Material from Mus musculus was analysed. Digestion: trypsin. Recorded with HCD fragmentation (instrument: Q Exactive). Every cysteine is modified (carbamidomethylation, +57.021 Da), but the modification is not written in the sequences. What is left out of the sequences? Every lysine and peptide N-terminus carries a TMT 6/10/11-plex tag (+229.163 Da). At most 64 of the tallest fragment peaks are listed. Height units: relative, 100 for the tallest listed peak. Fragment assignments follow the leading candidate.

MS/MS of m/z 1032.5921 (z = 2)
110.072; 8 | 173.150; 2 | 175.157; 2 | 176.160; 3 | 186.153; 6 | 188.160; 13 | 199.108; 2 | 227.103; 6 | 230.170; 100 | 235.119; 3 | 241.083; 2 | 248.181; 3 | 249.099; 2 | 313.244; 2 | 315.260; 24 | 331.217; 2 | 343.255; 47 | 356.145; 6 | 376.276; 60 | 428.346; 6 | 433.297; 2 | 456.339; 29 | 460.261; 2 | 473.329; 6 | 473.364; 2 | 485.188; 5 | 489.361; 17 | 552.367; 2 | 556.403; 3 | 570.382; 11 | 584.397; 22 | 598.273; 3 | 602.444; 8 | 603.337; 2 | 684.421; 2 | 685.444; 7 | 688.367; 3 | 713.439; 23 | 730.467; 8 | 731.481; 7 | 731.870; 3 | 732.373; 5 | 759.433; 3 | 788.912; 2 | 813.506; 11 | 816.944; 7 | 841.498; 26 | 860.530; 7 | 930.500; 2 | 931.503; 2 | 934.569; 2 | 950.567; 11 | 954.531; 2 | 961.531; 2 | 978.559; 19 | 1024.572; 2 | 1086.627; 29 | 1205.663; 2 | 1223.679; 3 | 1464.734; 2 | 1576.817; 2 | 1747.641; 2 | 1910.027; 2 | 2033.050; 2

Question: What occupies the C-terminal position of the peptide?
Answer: Lysine, K.

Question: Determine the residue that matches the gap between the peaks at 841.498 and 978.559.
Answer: The difference is 137.061, which corresponds to histidine (H), residue mass 137.059.

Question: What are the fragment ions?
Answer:
| m/z | ion |
|---|---|
| 230.170 | tag ion |
| 376.276 | y1 |
| 343.255 | b1 |
| 1086.627 | y7 |
| 456.339 | b2 |
| 841.498 | b5 |
| 315.260 | a1 |
| 713.439 | b4 |
| 584.397 | b3 |
| 978.559 | b6 |
| 489.361 | y2 |
| 950.567 | a6 |
| 813.506 | a5 |
| 602.444 | y3 |
| 110.072 | H immonium |
| 685.444 | a4 |
| 731.481 | y4 |
| 860.530 | y5 |
| 356.145 | internal PEE |
| 428.346 | a2 |
| 227.103 | internal PE |
| 485.188 | internal PEEE |
| 556.403 | a3 |
| 1223.679 | y8 |
| 731.870 | b10 2+ |
| 235.119 | internal HP |
| 598.273 | internal PEEEL |
| 199.108 | internal PE-CO |
| 1205.663 | y8-H2O |
| 603.337 | y8-H2O 2+ |
| 961.531 | b6-NH3 |

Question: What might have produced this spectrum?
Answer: LIQEQHPEEELIK
Match confidence: 99%

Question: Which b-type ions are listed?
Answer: b1, b2, b3, b4, b5, b6 and b10.

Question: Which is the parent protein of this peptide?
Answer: Spectrin alpha chain, non-erythrocytic 1 (Sptan1, P16546), residues 215 to 227.